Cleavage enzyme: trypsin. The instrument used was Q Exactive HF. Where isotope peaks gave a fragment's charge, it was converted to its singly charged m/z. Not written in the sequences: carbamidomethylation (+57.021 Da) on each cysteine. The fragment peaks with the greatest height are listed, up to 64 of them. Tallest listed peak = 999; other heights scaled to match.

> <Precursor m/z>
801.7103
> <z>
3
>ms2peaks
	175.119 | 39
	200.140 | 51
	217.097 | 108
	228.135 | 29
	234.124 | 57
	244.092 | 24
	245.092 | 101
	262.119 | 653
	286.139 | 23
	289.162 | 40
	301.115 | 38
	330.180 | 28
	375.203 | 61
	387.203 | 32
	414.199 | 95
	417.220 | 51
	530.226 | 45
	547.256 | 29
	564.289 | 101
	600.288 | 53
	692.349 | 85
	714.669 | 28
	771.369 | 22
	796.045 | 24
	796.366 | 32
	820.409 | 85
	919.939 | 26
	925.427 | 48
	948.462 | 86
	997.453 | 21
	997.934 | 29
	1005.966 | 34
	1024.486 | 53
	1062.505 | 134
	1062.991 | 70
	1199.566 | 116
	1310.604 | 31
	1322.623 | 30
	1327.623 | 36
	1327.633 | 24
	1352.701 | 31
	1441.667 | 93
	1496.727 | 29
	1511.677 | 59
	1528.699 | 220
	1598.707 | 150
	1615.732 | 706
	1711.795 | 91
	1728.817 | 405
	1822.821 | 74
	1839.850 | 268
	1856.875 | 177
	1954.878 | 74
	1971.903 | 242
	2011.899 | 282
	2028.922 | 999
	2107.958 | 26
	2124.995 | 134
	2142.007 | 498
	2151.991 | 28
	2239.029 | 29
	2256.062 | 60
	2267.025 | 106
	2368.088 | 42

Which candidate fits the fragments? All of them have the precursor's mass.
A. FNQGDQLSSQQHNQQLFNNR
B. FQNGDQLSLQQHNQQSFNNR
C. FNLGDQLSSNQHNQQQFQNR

C
Matched b and y ion counts: 5 for A, 3 for B and 24 for C.

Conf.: 99%
Assignments: 175.119: y1, 200.140: int. NL-CO, 228.135: int. NL, 234.124: a2, 244.092: int. DQ, 245.092: b2-NH3, 262.119: b2, 286.139: int. LGD, 289.162: y2, 301.115: int. GDQ, 375.203: b3, 414.199: int. LGDQ, 417.220: y3, 530.226: b5-NH3, 547.256: b5, 564.289: y4, 600.288: y9++, 692.349: y5, 714.669: y18+++, 771.369: b7-NH3, 820.409: y6, 919.939: y15-H2O++, 948.462: y7, 1005.966: y17-H2O++, 1062.505: y8, 1062.991: y18-NH3++, 1199.566: y9, 1310.604: y10-NH3, 1327.623: y10, 1441.667: y11, 1511.677: y12-NH3, 1528.699: y12, 1598.707: y13-NH3, 1615.732: y13, 1728.817: y14, 1822.821: b16-NH3, 1839.850: b16, 1856.875: y15, 1954.878: y16-NH3, 1971.903: y16, 2011.899: y17-NH3, 2028.922: y17, 2124.995: y18-NH3, 2142.007: y18, 2239.029: y19-NH3, 2256.062: y19